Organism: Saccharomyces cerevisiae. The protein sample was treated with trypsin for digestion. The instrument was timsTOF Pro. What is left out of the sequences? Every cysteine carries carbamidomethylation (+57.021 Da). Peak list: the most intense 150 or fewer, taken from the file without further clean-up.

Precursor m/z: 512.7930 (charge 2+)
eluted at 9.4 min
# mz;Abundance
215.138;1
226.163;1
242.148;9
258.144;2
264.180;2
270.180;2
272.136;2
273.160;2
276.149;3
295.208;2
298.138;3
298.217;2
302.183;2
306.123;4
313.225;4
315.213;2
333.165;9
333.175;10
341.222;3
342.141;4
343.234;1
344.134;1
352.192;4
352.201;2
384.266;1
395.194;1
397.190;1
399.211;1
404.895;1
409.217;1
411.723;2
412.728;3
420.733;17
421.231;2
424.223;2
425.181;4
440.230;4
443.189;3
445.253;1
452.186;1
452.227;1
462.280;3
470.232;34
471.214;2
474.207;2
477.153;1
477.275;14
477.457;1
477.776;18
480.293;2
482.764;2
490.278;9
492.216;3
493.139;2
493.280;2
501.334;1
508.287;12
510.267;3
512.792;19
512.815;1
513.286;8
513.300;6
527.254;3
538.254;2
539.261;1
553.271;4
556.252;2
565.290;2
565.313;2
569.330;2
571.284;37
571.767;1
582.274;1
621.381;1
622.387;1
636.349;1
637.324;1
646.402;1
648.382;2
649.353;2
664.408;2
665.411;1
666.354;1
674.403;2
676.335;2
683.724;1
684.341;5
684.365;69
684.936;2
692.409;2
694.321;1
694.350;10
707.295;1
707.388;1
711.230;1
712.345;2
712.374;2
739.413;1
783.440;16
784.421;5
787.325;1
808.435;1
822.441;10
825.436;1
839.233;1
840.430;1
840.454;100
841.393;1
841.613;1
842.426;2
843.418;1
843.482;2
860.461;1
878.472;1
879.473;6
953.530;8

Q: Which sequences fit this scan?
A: ALGVITHGEK (prob. 0.99)

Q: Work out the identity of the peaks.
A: 215.138 is internal IT, 242.148 is b3+, 258.144 is y2-H2O+, 270.180 is internal LGV, 313.225 is a4+, 333.175 is y3+, 341.222 is b4+, 409.217 is internal ITHG, 411.723 is y8-H2O++, 420.733 is y8++, 421.231 is y8++ iso1, 452.227 is y4-H2O+, 470.232 is y4+, 477.275 is y9++, 512.792 is precursor++, 553.271 is y5-H2O+, 571.284 is y5+, 666.354 is y6-H2O+, 674.403 is b7-H2O+, 684.365 is y6+, 692.409 is b7+, 783.440 is y7+, 822.441 is y8-H2O+, 840.454 is y8+, 860.461 is b9-H2O+, 878.472 is b9+, 953.530 is y9+

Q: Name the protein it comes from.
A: SWR1-complex protein 4 (SWC4, P53201), residues 392 to 401.

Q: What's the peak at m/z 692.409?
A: You are looking at b7+ at m/z 692.409, which corresponds to the first 7 residues (ALGVITH), charge 1+.

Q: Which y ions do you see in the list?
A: y3, y4, y5, y6, y7, y8 and y9.